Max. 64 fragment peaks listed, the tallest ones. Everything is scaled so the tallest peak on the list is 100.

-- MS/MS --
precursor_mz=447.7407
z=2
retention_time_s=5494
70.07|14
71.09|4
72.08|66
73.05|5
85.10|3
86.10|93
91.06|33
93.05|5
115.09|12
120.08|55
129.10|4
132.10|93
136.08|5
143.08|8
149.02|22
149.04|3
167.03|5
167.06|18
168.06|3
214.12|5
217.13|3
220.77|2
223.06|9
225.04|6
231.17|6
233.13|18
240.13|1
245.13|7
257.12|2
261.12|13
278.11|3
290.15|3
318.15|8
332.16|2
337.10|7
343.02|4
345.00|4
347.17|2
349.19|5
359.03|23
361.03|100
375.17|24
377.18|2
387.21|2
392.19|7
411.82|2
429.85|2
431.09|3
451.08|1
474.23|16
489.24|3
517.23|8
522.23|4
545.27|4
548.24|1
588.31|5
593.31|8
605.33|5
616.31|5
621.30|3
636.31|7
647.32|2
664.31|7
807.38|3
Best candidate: AAFPYGGVL
Confidence: 0.90
Not ruled out: -
Theoretical neutral mass: 893.4647 Da; Source protein: E3 ubiquitin-protein ligase RFWD3 (RFWD3, Q6PCD5); Position in protein: 600-608; Organism: Homo sapiens
Annotation:
  70.07 imm. P
  72.08 imm. V
  86.10 imm. L/I
  115.09 a2
  120.08 imm. F
  132.10 y1
  136.08 imm. Y
  143.08 b2
  214.12 int(GGV)
  217.13 int(FP-CO)
  231.17 y2
  233.13 int(PY-CO)
  245.13 int(FP)
  261.12 int(PY)
  278.11 int(YGG)
  290.15 b3
  318.15 int(PYG)
  375.17 int(PYGG)
  377.18 int(YGGV)
  387.21 b4
  474.23 int(PYGGV)
  605.33 y6
  636.31 a7
  664.31 b7

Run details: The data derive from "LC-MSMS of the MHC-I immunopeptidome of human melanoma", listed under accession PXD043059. The sample comes from Homo sapiens. Recorded for this sample: extract: MHC class I immunoprecipitated peptides. The peptides under study were measured in the absence of a protease digestion step. MS used: orbitrap.